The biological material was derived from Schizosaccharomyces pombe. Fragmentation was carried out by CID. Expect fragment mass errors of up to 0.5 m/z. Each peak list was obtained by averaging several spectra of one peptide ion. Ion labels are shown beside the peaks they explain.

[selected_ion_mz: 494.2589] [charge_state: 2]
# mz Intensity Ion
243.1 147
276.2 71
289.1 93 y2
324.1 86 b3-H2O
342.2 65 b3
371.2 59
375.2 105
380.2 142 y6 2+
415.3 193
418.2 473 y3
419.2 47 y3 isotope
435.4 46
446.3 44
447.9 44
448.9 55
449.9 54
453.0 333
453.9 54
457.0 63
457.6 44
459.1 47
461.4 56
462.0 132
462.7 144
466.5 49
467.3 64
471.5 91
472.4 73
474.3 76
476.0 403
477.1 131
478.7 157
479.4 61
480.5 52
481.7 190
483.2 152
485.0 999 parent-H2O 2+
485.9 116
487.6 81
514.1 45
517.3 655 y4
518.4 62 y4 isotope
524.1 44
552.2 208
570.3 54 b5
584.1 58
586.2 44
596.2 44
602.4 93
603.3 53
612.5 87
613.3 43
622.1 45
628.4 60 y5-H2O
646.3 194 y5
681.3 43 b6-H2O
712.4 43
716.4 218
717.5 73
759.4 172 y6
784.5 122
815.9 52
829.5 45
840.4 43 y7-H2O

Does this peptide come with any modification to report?
Modifications to report: none.

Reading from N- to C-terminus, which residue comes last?
R (arginine).

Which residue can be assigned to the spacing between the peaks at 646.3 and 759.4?
Gap: 113.1 | Match: leucine or isoleucine (L/I) | Residue mass: 113.1

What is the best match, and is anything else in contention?
  EVLEVENR	near certain

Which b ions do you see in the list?
b3 and b5.

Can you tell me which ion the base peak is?
The ion parent-H2O 2+ gives the peak at m/z 485.0; it corresponds to the whole peptide after loss of water.